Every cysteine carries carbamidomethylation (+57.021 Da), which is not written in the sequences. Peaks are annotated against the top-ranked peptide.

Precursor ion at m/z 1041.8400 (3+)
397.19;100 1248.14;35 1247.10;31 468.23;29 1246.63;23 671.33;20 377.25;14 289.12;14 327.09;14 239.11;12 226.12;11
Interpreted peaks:
* 226.12 = int. PQ
* 397.19 = b(3)
* 468.23 = b(4)
* 1246.63 = y(10)
* 1247.10 = y(21)++
Top hit: [-17.0265]-QVWAYPQIGEMDSYLLYHEELESLVK [0.60]
Observed mass: 3122.498 Da

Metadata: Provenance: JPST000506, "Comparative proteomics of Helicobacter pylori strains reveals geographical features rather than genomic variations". Enzyme used for proteolysis: trypsin.